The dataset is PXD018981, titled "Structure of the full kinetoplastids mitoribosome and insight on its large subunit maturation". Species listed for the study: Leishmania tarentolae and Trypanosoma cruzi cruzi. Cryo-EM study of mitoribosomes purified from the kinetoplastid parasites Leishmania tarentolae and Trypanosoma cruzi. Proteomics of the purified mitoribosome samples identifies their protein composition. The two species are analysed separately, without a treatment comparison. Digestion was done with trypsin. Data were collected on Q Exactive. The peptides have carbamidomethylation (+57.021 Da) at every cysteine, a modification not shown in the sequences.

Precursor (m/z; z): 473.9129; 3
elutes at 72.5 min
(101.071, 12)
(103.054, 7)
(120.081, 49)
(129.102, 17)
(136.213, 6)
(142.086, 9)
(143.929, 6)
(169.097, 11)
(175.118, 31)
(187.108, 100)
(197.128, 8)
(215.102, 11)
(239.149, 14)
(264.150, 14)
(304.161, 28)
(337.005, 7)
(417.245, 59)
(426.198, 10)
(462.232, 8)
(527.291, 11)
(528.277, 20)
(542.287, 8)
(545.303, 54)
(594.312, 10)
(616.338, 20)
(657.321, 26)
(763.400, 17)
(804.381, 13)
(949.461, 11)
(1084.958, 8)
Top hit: DVQKADFAQIER
Confidence: 99%
Theoretical neutral mass: 1418.7154 Da; Error: +1.0 ppm; Matched intensity: 83%; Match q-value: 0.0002; Stretches of unproven order: D1-V2, Q3-K4
Identified fragments:
(101.071, 12) imm(Q)
(103.054, 7) ?
(120.081, 49) imm(F)
(129.102, 17) ?
(136.213, 6) ?
(142.086, 9) ?
(143.929, 6) ?
(169.097, 11) ?
(175.118, 31) y1
(187.108, 100) a2
(197.128, 8) ?
(215.102, 11) b2
(239.149, 14) ?
(264.150, 14) y4-H2O^2
(304.161, 28) y2
(337.005, 7) ?
(417.245, 59) y3
(426.198, 10) ?
(462.232, 8) KADF internal
(527.291, 11) y4-H2O
(528.277, 20) y4-NH3
(542.287, 8) b5
(545.303, 54) y4
(594.312, 10) y10-H2O^2
(616.338, 20) y5
(657.321, 26) b6
(763.400, 17) y6
(804.381, 13) b7
(949.461, 11) y8
(1084.958, 8) ?